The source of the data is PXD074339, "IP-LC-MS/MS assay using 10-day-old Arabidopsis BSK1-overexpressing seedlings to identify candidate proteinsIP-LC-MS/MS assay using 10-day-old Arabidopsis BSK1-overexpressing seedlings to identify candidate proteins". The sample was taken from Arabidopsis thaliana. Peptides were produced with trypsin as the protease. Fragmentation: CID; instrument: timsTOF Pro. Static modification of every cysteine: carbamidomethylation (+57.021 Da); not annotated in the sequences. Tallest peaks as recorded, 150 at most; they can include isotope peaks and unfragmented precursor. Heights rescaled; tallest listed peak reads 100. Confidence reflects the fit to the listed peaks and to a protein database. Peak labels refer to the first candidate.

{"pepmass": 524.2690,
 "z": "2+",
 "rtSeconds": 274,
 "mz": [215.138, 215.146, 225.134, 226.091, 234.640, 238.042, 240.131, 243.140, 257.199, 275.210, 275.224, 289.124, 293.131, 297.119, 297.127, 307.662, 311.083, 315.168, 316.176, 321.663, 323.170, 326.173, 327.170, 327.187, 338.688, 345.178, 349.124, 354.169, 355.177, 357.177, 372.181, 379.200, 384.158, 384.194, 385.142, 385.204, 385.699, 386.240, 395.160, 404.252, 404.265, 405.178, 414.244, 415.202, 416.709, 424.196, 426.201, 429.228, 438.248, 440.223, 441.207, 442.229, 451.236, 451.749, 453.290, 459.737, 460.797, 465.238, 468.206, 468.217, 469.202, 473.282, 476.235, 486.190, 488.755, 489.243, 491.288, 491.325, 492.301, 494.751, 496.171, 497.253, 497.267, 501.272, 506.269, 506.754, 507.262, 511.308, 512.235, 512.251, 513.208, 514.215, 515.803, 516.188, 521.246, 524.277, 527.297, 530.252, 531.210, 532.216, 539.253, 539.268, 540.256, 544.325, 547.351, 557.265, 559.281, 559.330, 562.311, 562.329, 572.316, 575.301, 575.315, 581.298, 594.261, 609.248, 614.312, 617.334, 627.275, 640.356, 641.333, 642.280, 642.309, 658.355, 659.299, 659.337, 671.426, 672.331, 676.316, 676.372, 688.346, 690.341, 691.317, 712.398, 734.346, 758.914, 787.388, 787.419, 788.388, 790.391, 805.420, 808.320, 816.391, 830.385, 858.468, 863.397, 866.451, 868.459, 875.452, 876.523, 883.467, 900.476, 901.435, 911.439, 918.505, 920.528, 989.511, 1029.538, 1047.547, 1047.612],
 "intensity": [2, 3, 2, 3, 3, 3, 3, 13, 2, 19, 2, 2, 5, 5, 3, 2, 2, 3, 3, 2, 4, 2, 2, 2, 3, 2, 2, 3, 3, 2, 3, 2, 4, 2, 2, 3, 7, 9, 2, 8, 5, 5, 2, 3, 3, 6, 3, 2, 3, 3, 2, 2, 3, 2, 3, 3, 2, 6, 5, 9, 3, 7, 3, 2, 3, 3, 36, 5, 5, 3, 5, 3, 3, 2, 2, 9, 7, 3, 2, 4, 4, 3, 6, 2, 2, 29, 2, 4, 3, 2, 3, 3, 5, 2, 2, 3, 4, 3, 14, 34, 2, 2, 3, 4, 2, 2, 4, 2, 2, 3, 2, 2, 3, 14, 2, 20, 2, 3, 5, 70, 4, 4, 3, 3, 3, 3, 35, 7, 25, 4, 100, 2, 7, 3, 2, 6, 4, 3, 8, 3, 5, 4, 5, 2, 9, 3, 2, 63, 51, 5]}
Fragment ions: 275.21 y2 +KK, 404.25 y3 +E, 491.29 y4 +S, 562.33 y5 +A, 676.37 y6 +N, 338.69 y6 2+, 805.42 y7 +E, 918.51 y8 +L, 243.14 b2 +EL, 372.18 b3 +E, 557.27 b5 +NA, 901.44 b8 +SEK, 257.20 y2-H2O, 386.24 y3-H2O, 473.28 y4-H2O, 544.33 y5-H2O, 658.36 y6-H2O, 659.34 y6-NH3, 900.48 y8-H2O, 451.24 y8-NH3 2+, 354.17 b3-H2O, 468.21 b4-H2O, 469.20 b4-NH3, 539.25 b5-H2O, 627.28 b6-NH3, 215.14 a2, 524.28 prec 2+, 1047.55 prec, 327.17 SEK-H2O internal, 345.18 SEK internal
Plausible peptides: {"ELENASEKK": "99%"}
PTMs: none
Monoisotopic mass: 1046.5244 Da
Precursor mass error: -0.9 ppm
Share of listed intensity explained: 47%
Source protein: Protein DSS1 HOMOLOG ON CHROMOSOME V (DSS1(V), Q9FL96)
Position in protein: 65-73
Organism: Arabidopsis thaliana
Measured neutral mass: 1046.523 Da
Residues whose order the peaks leave open: none